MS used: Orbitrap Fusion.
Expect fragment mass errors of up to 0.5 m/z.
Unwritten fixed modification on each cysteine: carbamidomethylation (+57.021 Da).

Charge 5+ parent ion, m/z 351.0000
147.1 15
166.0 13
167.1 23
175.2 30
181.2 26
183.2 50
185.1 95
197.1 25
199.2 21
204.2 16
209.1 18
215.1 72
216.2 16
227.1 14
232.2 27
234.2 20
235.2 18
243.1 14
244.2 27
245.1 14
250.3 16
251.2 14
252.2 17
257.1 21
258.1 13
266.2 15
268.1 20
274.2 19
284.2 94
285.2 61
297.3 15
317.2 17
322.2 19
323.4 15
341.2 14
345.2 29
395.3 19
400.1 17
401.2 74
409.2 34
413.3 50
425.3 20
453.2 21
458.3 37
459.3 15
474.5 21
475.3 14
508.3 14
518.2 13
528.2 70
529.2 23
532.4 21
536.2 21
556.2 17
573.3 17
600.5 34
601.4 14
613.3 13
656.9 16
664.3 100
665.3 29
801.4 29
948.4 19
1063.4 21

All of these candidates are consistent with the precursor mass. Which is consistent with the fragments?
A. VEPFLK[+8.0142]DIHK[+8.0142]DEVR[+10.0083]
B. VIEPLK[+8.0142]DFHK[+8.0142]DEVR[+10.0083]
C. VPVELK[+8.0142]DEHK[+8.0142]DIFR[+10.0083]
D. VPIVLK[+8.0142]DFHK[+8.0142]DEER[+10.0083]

Option: B; peptide: VIEPLK[+8.0142]DFHK[+8.0142]DEVR[+10.0083]. Matched ions (b and y): 9 for A, 17 for B, 8 for C and 5 for D.

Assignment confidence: almost certain, 99%
What each peak is:
- y1, 185.1
- y2, 284.2
- y3, 413.3
- y4, 528.2
- y5, 664.3
- y6, 801.4
- y7, 948.4
- y8, 1063.4
- y8(2+), 532.4
- y9(2+), 600.5
- y10(2+), 656.9
- y1-H2O, 167.1
- y2-H2O, 266.2
- y4 13C, 529.2
- y5 13C, 665.3